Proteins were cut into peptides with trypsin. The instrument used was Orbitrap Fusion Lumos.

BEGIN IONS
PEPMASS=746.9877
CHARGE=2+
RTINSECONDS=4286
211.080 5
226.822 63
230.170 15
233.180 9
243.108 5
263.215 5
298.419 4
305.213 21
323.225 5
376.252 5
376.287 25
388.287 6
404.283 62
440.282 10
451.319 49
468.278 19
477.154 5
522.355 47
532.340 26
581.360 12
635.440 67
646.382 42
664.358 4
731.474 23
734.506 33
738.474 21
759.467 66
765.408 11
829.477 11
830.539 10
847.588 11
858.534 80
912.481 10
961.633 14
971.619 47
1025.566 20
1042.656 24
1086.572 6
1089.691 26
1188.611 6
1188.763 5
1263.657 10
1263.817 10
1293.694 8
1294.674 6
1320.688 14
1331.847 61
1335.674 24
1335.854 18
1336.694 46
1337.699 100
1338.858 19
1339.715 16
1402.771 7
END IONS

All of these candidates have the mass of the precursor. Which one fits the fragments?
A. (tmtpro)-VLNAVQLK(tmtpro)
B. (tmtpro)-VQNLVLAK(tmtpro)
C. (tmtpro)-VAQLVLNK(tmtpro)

Which one? B, (tmtpro)-VQNLVLAK(tmtpro). The b and y ion matches total 4 for A, 14 for B and 4 for C.

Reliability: 99%
Explained peaks: [(451.319, "y1"), (522.355, "y2"), (635.440, "y3"), (734.506, "y4"), (847.588, "y5"), (961.633, "y6"), (1089.691, "y7"), (404.283, "b1"), (532.340, "b2"), (646.382, "b3"), (759.467, "b4"), (858.534, "b5"), (971.619, "b6"), (1042.656, "b7"), (376.287, "a1"), (731.474, "a4"), (830.539, "a5"), (738.474, "precursor-NH3++"), (243.108, "internal QN"), (440.282, "internal NLVL"), (305.213, "tag ion")]